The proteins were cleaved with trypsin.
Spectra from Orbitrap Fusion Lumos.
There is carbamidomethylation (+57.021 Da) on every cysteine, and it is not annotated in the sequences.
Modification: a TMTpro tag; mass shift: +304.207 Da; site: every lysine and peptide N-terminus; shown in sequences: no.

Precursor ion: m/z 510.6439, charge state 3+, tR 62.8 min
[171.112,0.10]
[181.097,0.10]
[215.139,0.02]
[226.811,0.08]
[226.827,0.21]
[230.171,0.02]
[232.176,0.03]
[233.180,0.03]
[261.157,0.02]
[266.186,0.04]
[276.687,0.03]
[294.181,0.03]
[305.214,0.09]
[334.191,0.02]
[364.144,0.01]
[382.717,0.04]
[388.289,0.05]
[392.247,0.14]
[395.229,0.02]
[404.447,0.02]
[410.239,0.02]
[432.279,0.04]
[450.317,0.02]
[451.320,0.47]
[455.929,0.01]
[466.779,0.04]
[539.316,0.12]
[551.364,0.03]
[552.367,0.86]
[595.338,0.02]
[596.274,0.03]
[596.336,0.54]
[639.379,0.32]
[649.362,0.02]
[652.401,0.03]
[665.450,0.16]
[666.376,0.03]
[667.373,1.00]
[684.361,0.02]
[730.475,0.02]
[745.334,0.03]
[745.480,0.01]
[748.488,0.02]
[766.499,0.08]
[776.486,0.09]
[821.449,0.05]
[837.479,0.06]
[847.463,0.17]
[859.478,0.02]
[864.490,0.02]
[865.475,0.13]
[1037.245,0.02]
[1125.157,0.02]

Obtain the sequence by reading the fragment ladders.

Since the precursor at m/z 510.6439 has charge 3+, its neutral mass is 1528.910 Da.

Series: y; read from: C-terminus; start: water plus a proton (19.018):
y1 451.320: +432.302 = K(+304.21)
y2 552.367: +101.047 = T
y3 665.450: +113.083 = L/I
y4 766.499: +101.049 = T
MH+ minus the last y ion: 763.42 = unidentified residues

b ladder from the N-terminus, baseline proton = 1.007:
b1 392.247: +391.240 = S with the terminal +304.21
b2 539.316: +147.069 = F
b3 596.336: +57.020 = G
b4 667.373: +71.037 = A
b6 865.475: +198.102 = a gap consistent with P + T
Delta mass, final b ion to full peptide (MH+ minus water): 646.43 = unidentified residues

Joining the ladders at b 667.373 and y 766.499: 97.05 = P

matched_peptide = SFGAPTITK; calculated_mass = 1528.911 Da. Caveat: nothing in these steps tells L from I.

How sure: firm
Annotated peaks:
int(TI) 215.139
y2 2+ 276.687
whole tag 305.214
b1 392.247
y5 2+ 432.279
y1 451.320
b2 539.316
y2 552.367
b3 596.336
a4 639.379
b4-H2O 649.362
y3 665.450
b4 667.373
y4-H2O 748.488
y4 766.499
a6 837.479
b6-H2O 847.463
b6 865.475